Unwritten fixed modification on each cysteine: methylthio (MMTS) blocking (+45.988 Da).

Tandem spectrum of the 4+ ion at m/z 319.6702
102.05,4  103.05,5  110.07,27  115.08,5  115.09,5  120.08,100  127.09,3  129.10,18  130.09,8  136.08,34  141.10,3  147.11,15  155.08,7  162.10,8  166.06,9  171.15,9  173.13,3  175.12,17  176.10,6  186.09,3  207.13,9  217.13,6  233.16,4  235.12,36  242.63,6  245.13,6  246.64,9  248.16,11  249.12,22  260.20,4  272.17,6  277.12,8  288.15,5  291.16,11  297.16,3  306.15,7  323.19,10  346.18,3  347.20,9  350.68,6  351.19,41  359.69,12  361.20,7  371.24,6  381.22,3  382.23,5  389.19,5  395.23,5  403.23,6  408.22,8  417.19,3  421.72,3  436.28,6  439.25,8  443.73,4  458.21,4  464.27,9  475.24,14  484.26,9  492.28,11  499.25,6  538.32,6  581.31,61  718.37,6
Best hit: IFEAPHPHATR
Estimated confidence: 99%
Mods: none
Monoisotopic mass: 1274.6520 Da
Matched intensity: 41%
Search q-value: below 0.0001
Source protein: NAD-dependent malic enzyme, mitochondrial (MAE1, P36013)
Taxon: Saccharomyces cerevisiae
Neutral mass: 1274.652 Da
Ions assigned:
F immonium 120.08
y5+ 581.31
H immonium 110.07
y1+ 175.12
y6++ 359.69
y5++ 291.16
y3+ 347.20
y4+ 484.26
y7++ 408.22
APH internal 306.15
y6+ 718.37
y4++ 242.63
y6-H2O++ 350.68
y9-H2O++ 499.25
E immonium 102.05
y8++ 443.73
a2+ 233.16

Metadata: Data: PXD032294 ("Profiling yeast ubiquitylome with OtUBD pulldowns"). The material is from Saccharomyces cerevisiae. Experimental condition: material: whole cell lysate, affinity pulldown eluate; medium: YPD; time: mid-exponential phase. Cleavage enzyme: trypsin. The mass spectrometer used for acquisition was Q Exactive.